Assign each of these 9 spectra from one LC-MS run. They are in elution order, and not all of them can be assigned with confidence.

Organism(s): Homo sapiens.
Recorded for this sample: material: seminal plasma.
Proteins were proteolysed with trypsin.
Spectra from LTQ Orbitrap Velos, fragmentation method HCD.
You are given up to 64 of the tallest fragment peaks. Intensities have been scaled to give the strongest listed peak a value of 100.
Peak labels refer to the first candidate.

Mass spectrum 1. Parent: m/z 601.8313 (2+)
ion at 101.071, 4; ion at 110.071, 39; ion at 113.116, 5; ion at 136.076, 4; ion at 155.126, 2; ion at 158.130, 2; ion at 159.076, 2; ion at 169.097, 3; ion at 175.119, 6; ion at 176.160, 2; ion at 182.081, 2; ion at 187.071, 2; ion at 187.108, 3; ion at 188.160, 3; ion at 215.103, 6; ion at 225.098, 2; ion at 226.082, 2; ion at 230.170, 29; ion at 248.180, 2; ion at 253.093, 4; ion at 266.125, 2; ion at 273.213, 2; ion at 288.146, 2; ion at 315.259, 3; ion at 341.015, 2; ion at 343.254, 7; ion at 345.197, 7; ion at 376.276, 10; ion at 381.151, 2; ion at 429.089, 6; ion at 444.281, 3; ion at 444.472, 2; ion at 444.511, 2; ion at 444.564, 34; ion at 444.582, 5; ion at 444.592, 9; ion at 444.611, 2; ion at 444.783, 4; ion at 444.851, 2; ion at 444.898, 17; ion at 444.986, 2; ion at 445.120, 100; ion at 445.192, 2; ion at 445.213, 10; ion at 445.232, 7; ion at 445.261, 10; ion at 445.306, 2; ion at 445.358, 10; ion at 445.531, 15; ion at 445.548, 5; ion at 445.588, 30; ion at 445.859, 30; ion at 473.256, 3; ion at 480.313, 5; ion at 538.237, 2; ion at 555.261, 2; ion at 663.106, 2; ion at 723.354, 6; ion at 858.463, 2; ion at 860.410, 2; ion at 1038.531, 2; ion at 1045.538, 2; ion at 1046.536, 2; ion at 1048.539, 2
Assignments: 175.12 -> y1, 555.26 -> y4, 723.35 -> y6, 860.41 -> y7, 343.25 -> b1, 480.31 -> b2, 538.24 -> y4-NH3, 315.26 -> a1, 101.07 -> Q immonium, 110.07 -> H immonium, 230.17 -> whole tag
Best match: (tmt)-LHPAHQDR, probability 40%

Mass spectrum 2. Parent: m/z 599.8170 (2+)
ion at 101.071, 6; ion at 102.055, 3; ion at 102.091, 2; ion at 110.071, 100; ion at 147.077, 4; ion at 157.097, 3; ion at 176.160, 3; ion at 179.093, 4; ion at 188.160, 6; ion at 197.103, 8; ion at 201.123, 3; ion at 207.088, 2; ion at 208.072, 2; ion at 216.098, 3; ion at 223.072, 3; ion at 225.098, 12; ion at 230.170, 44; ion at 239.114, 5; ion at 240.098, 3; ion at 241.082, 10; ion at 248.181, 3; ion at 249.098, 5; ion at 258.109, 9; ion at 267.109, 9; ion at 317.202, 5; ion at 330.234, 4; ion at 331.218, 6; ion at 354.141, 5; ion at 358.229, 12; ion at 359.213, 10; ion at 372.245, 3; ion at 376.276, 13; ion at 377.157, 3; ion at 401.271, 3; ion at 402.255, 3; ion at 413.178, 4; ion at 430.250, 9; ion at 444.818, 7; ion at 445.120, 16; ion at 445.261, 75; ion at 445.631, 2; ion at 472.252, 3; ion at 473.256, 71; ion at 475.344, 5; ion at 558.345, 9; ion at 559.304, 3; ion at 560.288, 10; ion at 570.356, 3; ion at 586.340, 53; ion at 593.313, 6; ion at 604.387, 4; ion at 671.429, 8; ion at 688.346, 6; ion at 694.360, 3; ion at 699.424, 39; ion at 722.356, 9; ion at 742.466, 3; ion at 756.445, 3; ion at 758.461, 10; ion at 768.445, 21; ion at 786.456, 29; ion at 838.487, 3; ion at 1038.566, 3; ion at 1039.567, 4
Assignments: 147.08 -> y1, 413.18 -> y3, 358.23 -> b1, 473.26 -> b2, 586.34 -> b3, 699.42 -> b4, 786.46 -> b5, 258.11 -> y2-H2O, 768.45 -> b5-H2O, 330.23 -> a1, 445.26 -> a2, 558.35 -> a3, 671.43 -> a4, 758.46 -> a5, 197.10 -> int(SH-CO), 201.12 -> int(LS), 207.09 -> int(SH-H2O), 225.10 -> int(SH), 239.11 -> int(HE-CO), 249.10 -> int(HE-H2O), 267.11 -> int(HE), 354.14 -> int(SHE), 101.07 -> Q immonium, 102.06 -> E immonium, 110.07 -> H immonium, 230.17 -> whole tag
Best match: (tmt)-QDLLSHEQ, probability 95%
Precursor error: +0.2 ppm; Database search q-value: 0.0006

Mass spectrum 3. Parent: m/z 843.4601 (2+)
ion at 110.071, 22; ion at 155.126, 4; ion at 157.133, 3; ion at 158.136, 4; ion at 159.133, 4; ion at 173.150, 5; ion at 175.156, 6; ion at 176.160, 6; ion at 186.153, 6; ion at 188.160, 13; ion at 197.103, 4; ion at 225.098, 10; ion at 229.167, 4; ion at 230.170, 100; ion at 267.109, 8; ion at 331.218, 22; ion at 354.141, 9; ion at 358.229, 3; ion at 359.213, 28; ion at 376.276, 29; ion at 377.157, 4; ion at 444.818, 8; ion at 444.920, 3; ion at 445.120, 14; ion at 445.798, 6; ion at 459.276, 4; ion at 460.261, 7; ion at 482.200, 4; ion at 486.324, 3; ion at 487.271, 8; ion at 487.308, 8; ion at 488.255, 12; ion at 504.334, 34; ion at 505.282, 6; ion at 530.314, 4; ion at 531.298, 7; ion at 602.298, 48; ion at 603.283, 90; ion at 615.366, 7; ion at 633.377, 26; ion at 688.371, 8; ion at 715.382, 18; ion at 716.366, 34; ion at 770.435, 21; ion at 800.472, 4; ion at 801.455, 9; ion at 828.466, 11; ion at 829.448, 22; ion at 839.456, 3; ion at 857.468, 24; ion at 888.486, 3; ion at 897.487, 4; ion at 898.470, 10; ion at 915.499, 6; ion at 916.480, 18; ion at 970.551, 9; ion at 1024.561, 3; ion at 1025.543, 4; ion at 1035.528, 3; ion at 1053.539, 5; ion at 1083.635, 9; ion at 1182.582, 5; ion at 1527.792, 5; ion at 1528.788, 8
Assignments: 376.28 -> y1, 504.33 -> y2, 633.38 -> y3, 770.44 -> y4, 857.47 -> y5, 970.55 -> y6, 1083.64 -> y7, 359.21 -> b1, 488.26 -> b2, 603.28 -> b3, 716.37 -> b4, 829.45 -> b5, 916.48 -> b6, 1053.54 -> b7, 1182.58 -> b8, 486.32 -> y2-H2O, 487.31 -> y2-NH3, 615.37 -> y3-H2O, 839.46 -> y5-H2O, 898.47 -> b6-H2O, 1035.53 -> b7-H2O, 331.22 -> a1, 460.26 -> a2, 688.37 -> a4, 801.46 -> a5, 888.49 -> a6, 1025.54 -> a7, 197.10 -> int(SH-CO), 225.10 -> int(SH), 267.11 -> int(HE), 354.14 -> int(SHE), 482.20 -> int(SHEQ), 110.07 -> H immonium, 230.17 -> whole tag
Best match: (tmt)-EQ(deam)DLLSHEQK(tmt), probability 98%
Precursor error: +1.1 ppm; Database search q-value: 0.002; Organism: Homo sapiens

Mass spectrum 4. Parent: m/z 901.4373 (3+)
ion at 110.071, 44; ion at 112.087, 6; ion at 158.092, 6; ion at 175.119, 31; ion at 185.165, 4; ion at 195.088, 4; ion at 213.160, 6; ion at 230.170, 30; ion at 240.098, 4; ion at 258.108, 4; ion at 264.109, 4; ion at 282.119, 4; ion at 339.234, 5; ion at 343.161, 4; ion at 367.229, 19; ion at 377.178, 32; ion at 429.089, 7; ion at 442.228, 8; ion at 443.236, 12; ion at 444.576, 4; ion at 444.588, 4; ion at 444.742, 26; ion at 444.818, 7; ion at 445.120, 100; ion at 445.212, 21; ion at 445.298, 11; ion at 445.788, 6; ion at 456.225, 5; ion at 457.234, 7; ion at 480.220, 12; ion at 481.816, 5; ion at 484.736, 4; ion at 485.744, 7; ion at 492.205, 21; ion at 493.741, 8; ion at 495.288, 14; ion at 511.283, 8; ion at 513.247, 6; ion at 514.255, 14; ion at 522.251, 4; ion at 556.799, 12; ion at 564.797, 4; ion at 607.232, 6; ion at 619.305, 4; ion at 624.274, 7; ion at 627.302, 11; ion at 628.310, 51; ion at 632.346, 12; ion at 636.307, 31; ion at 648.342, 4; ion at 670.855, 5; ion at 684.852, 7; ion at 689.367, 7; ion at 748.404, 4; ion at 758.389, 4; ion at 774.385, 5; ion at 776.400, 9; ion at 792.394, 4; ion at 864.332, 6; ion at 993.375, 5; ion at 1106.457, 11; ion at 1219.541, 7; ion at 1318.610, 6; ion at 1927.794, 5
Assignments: no ion series assigned
Best match: no reliable match

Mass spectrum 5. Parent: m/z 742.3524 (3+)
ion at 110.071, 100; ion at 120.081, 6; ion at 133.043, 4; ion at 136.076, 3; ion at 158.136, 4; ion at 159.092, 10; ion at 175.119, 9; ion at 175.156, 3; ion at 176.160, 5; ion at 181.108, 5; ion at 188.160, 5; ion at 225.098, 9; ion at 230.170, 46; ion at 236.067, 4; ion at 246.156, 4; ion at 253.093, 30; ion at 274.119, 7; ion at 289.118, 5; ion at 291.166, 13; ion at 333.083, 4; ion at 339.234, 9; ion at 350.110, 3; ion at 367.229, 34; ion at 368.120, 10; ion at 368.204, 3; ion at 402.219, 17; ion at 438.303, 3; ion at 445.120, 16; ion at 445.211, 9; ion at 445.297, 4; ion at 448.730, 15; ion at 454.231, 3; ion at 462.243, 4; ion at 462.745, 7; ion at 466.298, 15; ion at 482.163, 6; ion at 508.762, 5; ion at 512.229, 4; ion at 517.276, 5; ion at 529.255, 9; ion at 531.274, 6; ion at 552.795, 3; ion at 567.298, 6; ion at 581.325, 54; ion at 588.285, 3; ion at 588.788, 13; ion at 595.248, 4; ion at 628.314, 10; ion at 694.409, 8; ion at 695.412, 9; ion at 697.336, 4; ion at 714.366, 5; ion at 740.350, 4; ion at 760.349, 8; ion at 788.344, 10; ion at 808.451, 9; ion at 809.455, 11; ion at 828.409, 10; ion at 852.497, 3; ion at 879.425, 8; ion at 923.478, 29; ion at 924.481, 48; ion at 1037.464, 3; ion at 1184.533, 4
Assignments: 175.12 -> y1, 529.26 -> y4, 448.73 -> y7++, 567.30 -> b3, 714.37 -> b4, 828.41 -> b5, 512.23 -> y4-NH3, 879.43 -> y7-NH3, 120.08 -> F immonium, 133.04 -> C(cam) immonium, 136.08 -> Y immonium, 230.17 -> whole tag
Best match: (tmt)-YSSFNPAMSDPNRPPC(cam)R, probability 85%
Precursor error: -0.1 ppm; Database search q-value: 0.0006; Organism: Homo sapiens

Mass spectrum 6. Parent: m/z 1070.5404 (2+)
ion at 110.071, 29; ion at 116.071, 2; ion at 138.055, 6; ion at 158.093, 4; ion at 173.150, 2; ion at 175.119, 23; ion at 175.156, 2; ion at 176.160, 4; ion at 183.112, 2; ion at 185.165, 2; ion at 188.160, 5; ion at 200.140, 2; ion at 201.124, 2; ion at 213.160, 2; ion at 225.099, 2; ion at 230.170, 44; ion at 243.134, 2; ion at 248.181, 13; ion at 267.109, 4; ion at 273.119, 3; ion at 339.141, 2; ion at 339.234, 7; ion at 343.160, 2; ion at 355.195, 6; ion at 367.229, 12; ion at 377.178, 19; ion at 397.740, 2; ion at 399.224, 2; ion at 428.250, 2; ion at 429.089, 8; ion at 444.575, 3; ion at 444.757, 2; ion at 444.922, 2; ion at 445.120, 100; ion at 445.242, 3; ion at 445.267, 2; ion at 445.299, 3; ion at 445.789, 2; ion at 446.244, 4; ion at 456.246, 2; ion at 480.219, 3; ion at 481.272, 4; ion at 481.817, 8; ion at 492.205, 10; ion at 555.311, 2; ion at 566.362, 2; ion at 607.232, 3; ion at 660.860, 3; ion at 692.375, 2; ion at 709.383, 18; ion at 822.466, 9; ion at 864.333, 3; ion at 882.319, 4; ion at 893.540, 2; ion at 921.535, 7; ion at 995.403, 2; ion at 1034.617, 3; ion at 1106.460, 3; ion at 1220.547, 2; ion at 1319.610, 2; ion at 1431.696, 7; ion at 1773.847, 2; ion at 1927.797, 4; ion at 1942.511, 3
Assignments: 175.12 -> y1, 377.18 -> y3, 492.21 -> y4, 607.23 -> y5, 864.33 -> y7, 1106.46 -> y9, 1431.70 -> y12, 1773.85 -> y16, 367.23 -> b1, 481.27 -> b3, 709.38 -> b5, 822.47 -> b6, 921.54 -> b7, 1034.62 -> b8, 158.09 -> y1-NH3, 273.12 -> y2-NH3, 339.23 -> a1, 893.54 -> a7, 343.16 -> int(GGLD), 399.22 -> int(GLDI), 110.07 -> H immonium, 230.17 -> whole tag
Best match: (tmt)-HGGLDIVIIEQEDDSDR, probability 99%
Precursor error: +0.7 ppm; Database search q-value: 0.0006; Organism: Homo sapiens

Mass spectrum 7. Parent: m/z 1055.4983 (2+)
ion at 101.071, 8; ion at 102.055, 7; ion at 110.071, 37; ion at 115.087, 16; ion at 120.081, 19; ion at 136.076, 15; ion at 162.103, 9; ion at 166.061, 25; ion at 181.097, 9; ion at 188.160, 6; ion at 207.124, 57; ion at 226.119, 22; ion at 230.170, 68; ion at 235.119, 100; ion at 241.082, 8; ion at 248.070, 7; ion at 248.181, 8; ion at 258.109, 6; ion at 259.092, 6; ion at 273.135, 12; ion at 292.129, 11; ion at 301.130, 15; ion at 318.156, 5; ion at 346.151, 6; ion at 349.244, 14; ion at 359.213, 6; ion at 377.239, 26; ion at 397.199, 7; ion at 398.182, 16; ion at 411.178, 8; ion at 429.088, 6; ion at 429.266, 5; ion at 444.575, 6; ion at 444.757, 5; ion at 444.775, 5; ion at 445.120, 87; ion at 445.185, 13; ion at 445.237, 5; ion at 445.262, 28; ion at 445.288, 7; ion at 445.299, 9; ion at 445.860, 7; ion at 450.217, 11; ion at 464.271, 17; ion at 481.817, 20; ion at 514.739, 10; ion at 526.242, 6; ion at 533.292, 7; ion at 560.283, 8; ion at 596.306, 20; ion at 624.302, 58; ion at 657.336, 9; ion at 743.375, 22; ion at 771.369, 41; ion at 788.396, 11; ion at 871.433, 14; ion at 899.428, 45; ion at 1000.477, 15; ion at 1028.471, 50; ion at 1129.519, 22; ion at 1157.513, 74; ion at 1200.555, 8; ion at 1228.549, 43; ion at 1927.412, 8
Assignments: 560.28 -> y4, 657.34 -> y5, 377.24 -> b1, 464.27 -> b2, 624.30 -> b3, 771.37 -> b4, 899.43 -> b5, 1028.47 -> b6, 1157.51 -> b7, 1228.55 -> b8, 349.24 -> a1, 596.31 -> a3, 743.38 -> a4, 871.43 -> a5, 1000.48 -> a6, 1129.52 -> a7, 1200.56 -> a8, 398.18 -> int(PHY), 526.24 -> int(QPHY), 101.07 -> Q immonium, 102.06 -> E immonium, 110.07 -> H immonium, 120.08 -> F immonium, 136.08 -> Y immonium, 230.17 -> whole tag
Best match: (tmt)-FSC(cam)FQEEAPQPHYQL, probability 99%
Precursor error: -0.4 ppm; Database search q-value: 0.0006; Organism: Homo sapiens

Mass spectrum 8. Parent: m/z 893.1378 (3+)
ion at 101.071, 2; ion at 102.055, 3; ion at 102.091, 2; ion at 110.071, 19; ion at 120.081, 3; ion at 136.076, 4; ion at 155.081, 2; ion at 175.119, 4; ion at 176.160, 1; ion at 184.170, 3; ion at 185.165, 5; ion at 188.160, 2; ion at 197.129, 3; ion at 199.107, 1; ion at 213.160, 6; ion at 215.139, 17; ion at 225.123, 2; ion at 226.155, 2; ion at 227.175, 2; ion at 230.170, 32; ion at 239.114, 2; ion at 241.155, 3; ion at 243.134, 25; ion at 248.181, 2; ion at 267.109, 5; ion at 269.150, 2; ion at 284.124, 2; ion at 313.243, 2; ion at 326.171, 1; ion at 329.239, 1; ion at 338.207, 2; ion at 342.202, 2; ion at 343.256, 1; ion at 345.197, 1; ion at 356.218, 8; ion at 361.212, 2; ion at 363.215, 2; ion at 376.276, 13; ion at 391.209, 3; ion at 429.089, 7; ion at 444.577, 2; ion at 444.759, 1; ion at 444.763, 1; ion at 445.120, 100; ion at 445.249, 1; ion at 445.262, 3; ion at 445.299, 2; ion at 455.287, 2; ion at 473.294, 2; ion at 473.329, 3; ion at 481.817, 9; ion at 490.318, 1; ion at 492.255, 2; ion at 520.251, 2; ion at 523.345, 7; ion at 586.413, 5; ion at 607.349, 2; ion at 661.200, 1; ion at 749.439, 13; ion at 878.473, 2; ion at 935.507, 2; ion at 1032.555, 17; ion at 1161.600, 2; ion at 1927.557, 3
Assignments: 376.28 -> y1, 523.35 -> y2, 749.44 -> y4, 935.51 -> y6, 1032.56 -> y7, 1161.60 -> y8, 243.13 -> b2, 356.22 -> b3, 455.29 -> b4, 225.12 -> b2-H2O, 338.21 -> b3-H2O, 102.06 -> a1, 215.14 -> a2, 284.12 -> int(EPG), 342.20 -> int(VIE), 391.21 -> int(PGVH), 520.25 -> int(PGVHE), 110.07 -> H immonium, 120.08 -> F immonium, 230.17 -> whole tag
Best match: ELLVIELSDNPGVHEPGEPEFK(tmt), probability 90%
Precursor error: +2.5 ppm; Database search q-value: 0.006; Organism: Homo sapiens

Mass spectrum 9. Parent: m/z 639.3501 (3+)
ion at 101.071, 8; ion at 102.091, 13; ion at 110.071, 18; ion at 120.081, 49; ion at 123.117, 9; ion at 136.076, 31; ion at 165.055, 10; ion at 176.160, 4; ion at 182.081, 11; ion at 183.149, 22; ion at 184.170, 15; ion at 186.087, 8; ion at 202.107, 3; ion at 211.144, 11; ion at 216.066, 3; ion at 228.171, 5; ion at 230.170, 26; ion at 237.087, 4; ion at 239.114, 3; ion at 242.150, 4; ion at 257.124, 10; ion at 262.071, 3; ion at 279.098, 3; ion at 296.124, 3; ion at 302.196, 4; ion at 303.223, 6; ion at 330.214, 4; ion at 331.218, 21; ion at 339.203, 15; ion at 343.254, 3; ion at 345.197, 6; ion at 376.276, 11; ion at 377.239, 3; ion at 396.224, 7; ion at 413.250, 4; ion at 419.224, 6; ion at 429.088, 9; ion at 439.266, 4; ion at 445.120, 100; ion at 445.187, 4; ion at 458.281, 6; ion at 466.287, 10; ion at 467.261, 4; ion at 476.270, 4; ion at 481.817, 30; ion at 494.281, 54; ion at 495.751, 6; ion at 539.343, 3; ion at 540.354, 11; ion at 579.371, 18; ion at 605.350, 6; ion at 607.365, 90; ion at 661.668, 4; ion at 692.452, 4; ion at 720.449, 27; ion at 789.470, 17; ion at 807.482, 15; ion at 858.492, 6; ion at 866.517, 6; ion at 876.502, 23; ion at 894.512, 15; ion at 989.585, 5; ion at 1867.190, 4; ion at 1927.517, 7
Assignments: 182.08 -> y1, 296.12 -> y2, 331.22 -> b1, 494.28 -> b2, 607.37 -> b3, 720.45 -> b4, 807.48 -> b5, 894.51 -> b6, 279.10 -> y2-NH3, 476.27 -> b2-H2O, 789.47 -> b5-H2O, 876.50 -> b6-H2O, 989.59 -> b7-H2O, 303.22 -> a1, 466.29 -> a2, 579.37 -> a3, 692.45 -> a4, 866.52 -> a6, 183.15 -> int(IP-CO), 186.09 -> int(QG), 211.14 -> int(IP), 242.15 -> int(LQ), 257.12 -> int(QGA), 339.20 -> int(PLQ), 396.22 -> int(PLQG), 467.26 -> int(PLQGA), 101.07 -> Q immonium, 120.08 -> F immonium, 136.08 -> Y immonium, 230.17 -> whole tag
Best match: (tmt)-TYLISSIPLQGAFNY, probability 99%
Precursor error: -0.5 ppm; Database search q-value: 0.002; Organism: Homo sapiens